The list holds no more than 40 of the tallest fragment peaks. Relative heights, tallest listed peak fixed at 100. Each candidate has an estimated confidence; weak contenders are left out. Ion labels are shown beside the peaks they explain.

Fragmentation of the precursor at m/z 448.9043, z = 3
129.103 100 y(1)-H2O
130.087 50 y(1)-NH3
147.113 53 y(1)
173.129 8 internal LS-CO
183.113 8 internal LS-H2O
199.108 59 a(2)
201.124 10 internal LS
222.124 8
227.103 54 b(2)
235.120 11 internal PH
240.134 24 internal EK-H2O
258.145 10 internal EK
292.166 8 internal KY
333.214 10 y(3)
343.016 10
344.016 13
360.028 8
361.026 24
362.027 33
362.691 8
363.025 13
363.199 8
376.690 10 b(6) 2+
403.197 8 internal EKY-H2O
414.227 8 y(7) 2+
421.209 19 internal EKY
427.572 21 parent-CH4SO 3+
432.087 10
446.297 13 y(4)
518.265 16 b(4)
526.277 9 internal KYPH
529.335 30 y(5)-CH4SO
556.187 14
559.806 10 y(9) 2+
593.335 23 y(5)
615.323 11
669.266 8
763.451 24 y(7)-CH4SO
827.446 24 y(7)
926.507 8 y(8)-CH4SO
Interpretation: PEKYPHM[Oxidation]LSVK 99%
PTMs: oxidation on M7
Calculated monoisotopic mass: 1343.6908 Da
Precursor error: +0.2 ppm
Share of listed intensity explained: 79%
Cleavages seen: 6 of 10
Source protein: U6 snRNA-associated Sm-like protein LSm2 (LSM2, Q9Y333)
Position in protein: 48-58
Taxon: Homo sapiens
Order taken from the database: P1-E2, K3-Y4, P5-H6, S9-V10

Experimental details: The sample was prepared from Homo sapiens. Peptide fragmentation: HCD.